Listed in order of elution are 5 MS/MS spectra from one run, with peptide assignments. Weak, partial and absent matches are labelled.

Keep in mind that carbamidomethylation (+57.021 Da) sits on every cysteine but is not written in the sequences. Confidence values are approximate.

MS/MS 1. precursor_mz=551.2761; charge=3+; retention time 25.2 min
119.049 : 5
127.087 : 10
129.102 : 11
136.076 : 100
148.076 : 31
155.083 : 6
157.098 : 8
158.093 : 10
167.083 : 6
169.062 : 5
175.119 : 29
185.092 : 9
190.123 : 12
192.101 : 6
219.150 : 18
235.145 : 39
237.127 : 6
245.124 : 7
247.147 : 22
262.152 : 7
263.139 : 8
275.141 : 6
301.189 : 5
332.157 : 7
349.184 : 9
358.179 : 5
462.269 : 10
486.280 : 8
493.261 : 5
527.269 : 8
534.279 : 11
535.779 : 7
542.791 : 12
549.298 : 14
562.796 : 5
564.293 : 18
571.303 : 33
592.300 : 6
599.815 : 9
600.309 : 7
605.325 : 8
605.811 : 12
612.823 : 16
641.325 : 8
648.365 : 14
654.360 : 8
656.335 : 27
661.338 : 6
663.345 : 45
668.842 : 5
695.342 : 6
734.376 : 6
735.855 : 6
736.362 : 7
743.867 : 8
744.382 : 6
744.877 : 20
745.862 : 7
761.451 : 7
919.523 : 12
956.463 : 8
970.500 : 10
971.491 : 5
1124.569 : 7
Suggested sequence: VYTM[+15.9949]GPPREE[+14.0157]LSSR [75%]; alternatively VYTM[+15.9949]GPPRE[+14.0157]ELSSR [10%]
The site of the modification is ambiguous.
Marked peaks, taking the likeliest candidate: 127.087 -> int(GP-CO), 136.076 -> immonium Y, 155.083 -> int(GP), 158.093 -> y1-NH3+, 175.119 -> y1+, 235.145 -> a2+, 262.152 -> y2+, 263.139 -> b2+, 332.157 -> y3-NH3+, 349.184 -> y3+, 462.269 -> y4+, 534.279 -> y9-NH3++, 542.791 -> y9++, 562.796 -> y10-NH3++, 571.303 -> y10++, 605.325 -> y5+, 663.345 -> y12-CH4SO++, 695.342 -> y12++, 734.376 -> y6+, 970.500 -> y8-NH3+, 1124.569 -> y10-NH3+

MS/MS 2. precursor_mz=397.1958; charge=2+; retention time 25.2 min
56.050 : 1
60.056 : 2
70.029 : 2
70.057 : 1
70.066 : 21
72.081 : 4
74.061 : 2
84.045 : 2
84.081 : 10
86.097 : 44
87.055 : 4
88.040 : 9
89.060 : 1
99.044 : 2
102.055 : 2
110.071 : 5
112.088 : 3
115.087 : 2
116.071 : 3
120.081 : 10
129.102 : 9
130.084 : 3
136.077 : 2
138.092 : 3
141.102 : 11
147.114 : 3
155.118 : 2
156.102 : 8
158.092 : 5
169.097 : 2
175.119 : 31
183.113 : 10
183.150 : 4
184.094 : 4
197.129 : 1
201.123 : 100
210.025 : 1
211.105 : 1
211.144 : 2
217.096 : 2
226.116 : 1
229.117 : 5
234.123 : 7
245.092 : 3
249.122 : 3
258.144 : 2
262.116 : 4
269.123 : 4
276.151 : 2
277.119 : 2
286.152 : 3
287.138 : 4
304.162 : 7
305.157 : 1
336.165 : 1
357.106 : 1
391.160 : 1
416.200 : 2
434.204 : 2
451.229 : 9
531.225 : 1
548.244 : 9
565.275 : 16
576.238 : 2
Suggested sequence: unknown

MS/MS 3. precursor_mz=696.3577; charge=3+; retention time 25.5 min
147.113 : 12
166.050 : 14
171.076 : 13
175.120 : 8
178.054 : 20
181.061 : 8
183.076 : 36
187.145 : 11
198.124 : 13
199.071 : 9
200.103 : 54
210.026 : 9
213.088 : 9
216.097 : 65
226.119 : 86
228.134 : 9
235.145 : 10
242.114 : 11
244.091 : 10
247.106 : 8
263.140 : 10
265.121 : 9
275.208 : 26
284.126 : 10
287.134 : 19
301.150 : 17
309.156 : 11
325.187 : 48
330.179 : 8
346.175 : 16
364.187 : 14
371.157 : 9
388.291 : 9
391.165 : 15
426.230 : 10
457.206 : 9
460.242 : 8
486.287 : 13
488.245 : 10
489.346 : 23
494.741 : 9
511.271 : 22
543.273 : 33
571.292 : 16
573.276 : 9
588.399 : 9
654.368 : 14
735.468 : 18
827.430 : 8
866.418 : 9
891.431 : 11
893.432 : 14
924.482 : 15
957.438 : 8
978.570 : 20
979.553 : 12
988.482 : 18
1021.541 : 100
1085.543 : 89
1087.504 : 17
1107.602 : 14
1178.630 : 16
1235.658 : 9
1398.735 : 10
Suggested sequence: AQTPQVYTIPPPREQM[+15.9949]SK [40%]
Marked peaks: 147.113 -> y1+, 183.076 -> b2-NH3+, 200.103 -> b2+, 284.126 -> b3-NH3+, 301.150 -> b3+, 325.187 -> int(PQV), 346.175 -> int(VYT-H2O), 364.187 -> int(VYT), 494.741 -> y8++, 511.271 -> y9-CH4SO++, 543.273 -> y9++, 891.431 -> y7+, 924.482 -> y8-CH4SO+, 988.482 -> y8+, 1021.541 -> y9-CH4SO+, 1085.543 -> y9+, 1178.630 -> b11-H2O+, 1398.735 -> y12-CH4SO+

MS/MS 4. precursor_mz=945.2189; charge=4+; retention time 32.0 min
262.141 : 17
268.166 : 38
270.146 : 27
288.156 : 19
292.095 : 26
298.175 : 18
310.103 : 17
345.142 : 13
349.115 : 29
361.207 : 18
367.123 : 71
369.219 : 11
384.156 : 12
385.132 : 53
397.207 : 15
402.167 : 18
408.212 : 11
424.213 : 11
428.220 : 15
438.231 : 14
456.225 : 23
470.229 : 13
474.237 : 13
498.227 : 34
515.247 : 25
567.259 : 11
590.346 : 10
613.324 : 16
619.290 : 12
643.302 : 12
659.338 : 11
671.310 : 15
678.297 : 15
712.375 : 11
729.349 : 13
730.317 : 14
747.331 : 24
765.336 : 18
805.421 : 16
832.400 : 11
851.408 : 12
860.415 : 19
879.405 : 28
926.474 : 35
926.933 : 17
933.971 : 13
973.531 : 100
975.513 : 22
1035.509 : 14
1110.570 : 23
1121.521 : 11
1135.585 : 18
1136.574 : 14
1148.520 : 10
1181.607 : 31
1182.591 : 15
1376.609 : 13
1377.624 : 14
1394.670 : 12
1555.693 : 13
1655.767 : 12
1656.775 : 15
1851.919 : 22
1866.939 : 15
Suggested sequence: [+42.0106]-QSSGLYSLSSVVSVTSSSQPVTCNVAHPATNTKVDK [40%]
Marked peaks: 262.141 -> y2+, 270.146 -> int(PAT), 288.156 -> int(SLS), 298.175 -> int(PVT), 345.142 -> b3+, 361.207 -> y3+, 384.156 -> b4-H2O+, 385.132 -> b4-NH3+, 402.167 -> b4+, 498.227 -> b5-NH3+, 515.247 -> b5+, 590.346 -> y5+, 613.324 -> int(PATNTK), 678.297 -> b6+, 747.331 -> b7-H2O+, 765.336 -> b7+, 860.415 -> b8-H2O+, 926.474 -> y17++, 973.531 -> y9+, 1110.570 -> y10+, 1181.607 -> y11+, 1394.670 -> b27-NH3++, 1851.919 -> y17+

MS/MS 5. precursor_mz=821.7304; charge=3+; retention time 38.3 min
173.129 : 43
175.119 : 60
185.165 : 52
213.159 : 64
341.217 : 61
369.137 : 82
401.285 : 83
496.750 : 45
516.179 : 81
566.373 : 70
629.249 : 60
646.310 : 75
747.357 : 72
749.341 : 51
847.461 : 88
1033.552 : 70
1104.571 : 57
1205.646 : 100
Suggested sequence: Q[-17.0265]AADM[+15.9949]ILLDDNFASIVTGVEEGR [15%]; alternatively QAADM[+15.9949]ILLDDN[-17.0265]FASIVTGVEEGR [15%]
The site of the modification is ambiguous.
Marked peaks, taking the likeliest candidate: 175.119 -> y1+, 369.137 -> b4+, 516.179 -> b5+, 629.249 -> b6+, 646.310 -> y6+, 747.357 -> y7+

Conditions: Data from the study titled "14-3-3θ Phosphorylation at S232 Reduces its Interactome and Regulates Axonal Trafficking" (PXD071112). The origin of the sample is Mus musculus. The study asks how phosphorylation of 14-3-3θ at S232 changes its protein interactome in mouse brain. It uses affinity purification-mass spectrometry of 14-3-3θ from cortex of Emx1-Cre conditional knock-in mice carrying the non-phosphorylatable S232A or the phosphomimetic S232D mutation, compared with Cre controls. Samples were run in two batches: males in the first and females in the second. The sample: material: cerebral cortex; genotype: Cre control; sex: female; time: 3 months of age; extract: anti-14-3-3θ immunoprecipitation. The digestion used trypsin. Data were collected with HCD fragmentation on LTQ Orbitrap Velos.